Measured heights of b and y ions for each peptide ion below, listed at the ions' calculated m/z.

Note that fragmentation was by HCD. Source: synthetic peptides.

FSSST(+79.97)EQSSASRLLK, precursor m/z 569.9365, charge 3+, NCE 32
147.113/6201 [y1]
187.144/600 [y3(2+)]
235.108/6602 [b2]
260.197/1899 [y2]
373.281/1100 [y3]
387.745/1200 [y7(2+)]
431.261/1600 [y8(2+)]
495.291/1801 [y9(2+)]
529.382/800 [y4]
559.812/5298 [y10(2+)]
616.414/3000 [y5]
650.319/1200 [y11(2+)]
687.451/3000 [y6]
693.835/1100 [y12(2+)]
737.351/8398 [y13(2+)]
774.483/4500 [y7]
780.867/10000 [y14(2+)]
861.515/9502 [y8]
989.574/5000 [y9]
1118.616/2100 [y10]

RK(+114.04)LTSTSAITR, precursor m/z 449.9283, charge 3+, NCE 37
175.119/6099 [y1]
276.167/3000 [y2]
389.251/5098 [y3]
399.246/800 [b2]
460.288/7402 [y4]
512.330/1600 [b3]
547.320/10000 [y5]
613.378/1700 [b4]
648.367/3201 [y6]
700.410/1500 [b5]
735.400/2400 [y7]
801.458/400 [b6]
836.447/600 [y8]

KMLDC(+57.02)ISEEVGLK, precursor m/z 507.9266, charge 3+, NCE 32
147.113/1801 [y1]
260.197/800 [y2]
317.218/2200 [y3]
373.227/700 [b3]
381.206/200 [y7(2+)]
416.287/1600 [y4]
424.704/500 [b7(2+)]
488.254/1700 [b4]
545.329/2200 [y5]
648.284/5801 [b5]
674.372/2800 [y6]
688.333/200 [b12(2+)]
697.339/1600 [y12(2+)]
761.404/10000 [y7]
874.488/600 [y8]
1106.486/200 [b9]